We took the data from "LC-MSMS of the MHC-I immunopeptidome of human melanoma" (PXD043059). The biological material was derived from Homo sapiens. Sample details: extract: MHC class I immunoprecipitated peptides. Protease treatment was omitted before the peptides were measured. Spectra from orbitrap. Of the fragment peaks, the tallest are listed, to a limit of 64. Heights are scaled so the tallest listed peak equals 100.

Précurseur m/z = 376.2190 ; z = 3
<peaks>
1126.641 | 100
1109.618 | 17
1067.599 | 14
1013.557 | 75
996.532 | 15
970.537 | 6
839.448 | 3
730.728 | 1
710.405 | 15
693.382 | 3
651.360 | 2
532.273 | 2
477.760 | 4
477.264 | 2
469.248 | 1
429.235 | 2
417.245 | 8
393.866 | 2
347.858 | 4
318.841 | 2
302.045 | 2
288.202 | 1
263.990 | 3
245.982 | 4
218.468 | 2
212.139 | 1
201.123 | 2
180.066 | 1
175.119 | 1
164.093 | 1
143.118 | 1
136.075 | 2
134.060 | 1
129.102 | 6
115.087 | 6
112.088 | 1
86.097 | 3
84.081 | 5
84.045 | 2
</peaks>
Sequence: RPRGKDERL (prob. 90%)
Modified residues: none | Formula: C46H83N19O14 | Theoretical neutral mass: 1125.6367 Da | Precursor mass error: -1.3 ppm | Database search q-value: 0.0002 | Organism: Homo sapiens | Observed mass: 1125.635 Da | Order not shown by the fragments: P2-K5, R8-L9
Peaks accounted for: {"imm. E-H2O": 84.045, "imm. K-NH3": 84.081, "imm. L/I": 86.097, "imm. R-NH3": 112.088, "y2": 288.202, "y3": 417.245, "y8-NH3 2+": 477.264, "y4": 532.273, "b6-NH3": 693.382, "b6": 710.405, "b7": 839.448, "y8": 970.537, "prec": 1126.641}